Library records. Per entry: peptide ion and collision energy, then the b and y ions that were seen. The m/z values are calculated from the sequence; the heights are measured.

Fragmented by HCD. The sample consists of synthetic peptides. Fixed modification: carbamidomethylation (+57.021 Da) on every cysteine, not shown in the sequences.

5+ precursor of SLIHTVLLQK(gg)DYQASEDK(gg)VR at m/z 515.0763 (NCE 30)
175.119	45	y1
201.123	47	b2
258.666	4	y3(2+)
274.187	52	y2
276.661	6	b5(2+)
314.207	7	b3
316.180	11	y4(2+)
424.217	28	y6(2+)
439.279	4	b8(2+)
451.266	34	b4
459.736	10	y7(2+)
509.284	8	b12(3+)
516.325	38	y3
552.314	25	b5
631.352	100	y4
651.382	48	b6
681.891	6	b11(2+)
760.395	62	y5
763.422	10	b12(2+)
764.466	54	b7
783.879	23	y11(2+)
847.427	82	y6
877.551	12	b8
904.450	5	y13(2+)
918.464	53	y7
1046.522	5	y8

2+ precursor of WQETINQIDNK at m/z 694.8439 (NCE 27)
147.113	11	y1
261.156	32	y2
315.145	55	b2
376.183	33	y3
444.188	12	b3
489.267	18	y4
545.235	3	b4
617.325	13	y5
658.320	3	b5
731.368	45	y6
844.452	20	y7
945.500	41	y8
1074.543	100	y9
1202.601	10	y10

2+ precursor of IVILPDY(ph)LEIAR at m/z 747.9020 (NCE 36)
175.119	11	y1
213.160	88	b2
246.156	5	y2
326.244	25	b3
359.240	8	y3
488.283	4	y4
528.742	52	y8(2+)
585.284	3	y9(2+)
601.367	3	y5
844.396	18	y6
959.423	15	y7
1056.476	100	y8
1169.560	19	y9
1282.644	11	y10

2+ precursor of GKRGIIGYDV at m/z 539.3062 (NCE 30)
118.086	10	y1
233.113	37	y2
313.211	6	b6(2+)
341.722	3	b7(2+)
342.225	4	b3
396.177	3	y3
399.246	2	b4
423.253	21	b8(2+)
453.198	3	y4
480.767	100	b9(2+)
512.330	11	b5
566.282	3	y5
625.414	30	b6
682.436	14	b7
845.499	23	b8
892.489	2	y8
960.526	17	b9

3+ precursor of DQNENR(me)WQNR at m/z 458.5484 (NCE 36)
175.119	25	y1
244.093	19	b2
289.162	20	y2
358.136	1	b3
387.212	15	y5(2+)
417.220	28	y3
444.233	57	y6(2+)
508.755	33	y7(2+)
565.776	100	y8(2+)
603.300	37	y4
629.805	2	y9(2+)
957.417	1	b7

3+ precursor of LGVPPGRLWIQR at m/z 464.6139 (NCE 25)
171.113	5	b2
270.181	4	b3
464.287	2	b5
513.304	16	y8(2+)
561.830	100	y9(2+)
611.364	5	y10(2+)
639.875	22	y11(2+)

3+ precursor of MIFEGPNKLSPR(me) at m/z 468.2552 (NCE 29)
189.135	1	y1
245.132	9	b2
286.187	3	y2
373.219	9	y3
413.251	6	y7(2+)
441.761	38	y8(2+)
486.303	10	y4
506.283	15	y9(2+)
579.817	100	y10(2+)
614.398	3	y5
636.359	28	y11(2+)
728.441	2	y6
825.494	3	y7
882.516	8	y8
1011.558	3	y9

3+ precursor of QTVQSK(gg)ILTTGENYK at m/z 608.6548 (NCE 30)
147.113	8	y1
230.114	11	b2
310.176	7	y2
329.182	10	b3
356.169	2	y6(2+)
393.709	1	b6(2+)
406.693	3	y7(2+)
424.219	11	y3
450.251	2	b7(2+)
457.241	6	b4
506.793	1	b8(2+)
544.273	5	b5
553.262	5	y4
557.317	1	b9(2+)
610.283	39	y5
640.846	3	y10(2+)
684.362	4	y11(2+)
711.331	54	y6
748.391	2	y12(2+)
786.410	4	b6
797.925	2	y13(2+)
812.378	100	y7
848.449	2	y14(2+)
899.495	5	b7
925.463	55	y8
1038.547	13	y9
1367.717	1	y11

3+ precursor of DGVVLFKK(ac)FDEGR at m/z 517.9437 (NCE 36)
173.056	21	b2
175.119	7	y1
232.140	23	y2
272.124	39	b3
361.183	47	y3
371.193	6	b4
397.196	3	y6(2+)
461.243	49	y7(2+)
476.210	21	y4
534.777	52	y8(2+)
591.319	28	y9(2+)
623.278	61	y5
640.854	21	y10(2+)
793.384	100	y6
921.479	44	y7
1068.547	35	y8
1181.631	4	y9

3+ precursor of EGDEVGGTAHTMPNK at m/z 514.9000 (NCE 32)
147.113	9	y1
187.071	2	b2
261.156	6	y2
302.098	7	b3
358.208	30	y3
364.181	8	y6(2+)
399.700	5	y7(2+)
431.141	2	b4
450.224	5	y8(2+)
478.735	11	y9(2+)
489.249	11	y4
507.245	100	y10(2+)
556.779	27	y11(2+)
590.297	14	y5
621.301	3	y12(2+)
707.325	2	y14(2+)
727.356	14	y6
798.393	5	y7
899.440	2	y8
956.462	2	y9
1013.483	9	y10